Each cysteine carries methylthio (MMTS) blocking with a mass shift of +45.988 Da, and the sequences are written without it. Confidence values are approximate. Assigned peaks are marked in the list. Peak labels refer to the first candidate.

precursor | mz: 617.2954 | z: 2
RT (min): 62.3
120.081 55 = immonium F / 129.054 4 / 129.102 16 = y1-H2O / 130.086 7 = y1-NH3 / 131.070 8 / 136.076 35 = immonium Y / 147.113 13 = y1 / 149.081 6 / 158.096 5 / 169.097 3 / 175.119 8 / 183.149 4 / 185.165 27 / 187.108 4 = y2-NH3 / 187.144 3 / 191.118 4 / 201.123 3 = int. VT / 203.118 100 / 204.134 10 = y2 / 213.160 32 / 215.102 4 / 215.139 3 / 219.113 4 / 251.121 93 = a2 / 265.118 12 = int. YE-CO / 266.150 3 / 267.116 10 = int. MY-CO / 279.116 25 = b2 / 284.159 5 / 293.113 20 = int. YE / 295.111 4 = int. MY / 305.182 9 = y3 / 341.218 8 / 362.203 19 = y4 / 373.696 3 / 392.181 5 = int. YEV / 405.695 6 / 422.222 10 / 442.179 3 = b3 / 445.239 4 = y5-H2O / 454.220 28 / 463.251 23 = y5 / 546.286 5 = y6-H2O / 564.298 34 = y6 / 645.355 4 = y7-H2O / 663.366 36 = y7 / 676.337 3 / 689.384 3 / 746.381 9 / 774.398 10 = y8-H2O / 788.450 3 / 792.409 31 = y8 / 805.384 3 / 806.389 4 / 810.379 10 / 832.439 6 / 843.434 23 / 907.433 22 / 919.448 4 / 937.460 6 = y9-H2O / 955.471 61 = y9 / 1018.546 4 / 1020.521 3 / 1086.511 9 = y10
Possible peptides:
1) FMYEVTTGTGK (prob. 99%)
PTMs: none; Calculated mass: 1232.5747 Da; Precursor mass error: +1.2 ppm; Intensity explained: 60%; Bonds covered: 10 of 10; Measured neutral mass: 1232.576 Da

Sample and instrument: The sample is from Marchantia polymorpha. Cleavage enzyme: trypsin. These are HCD spectra acquired on Orbitrap Exploris 480.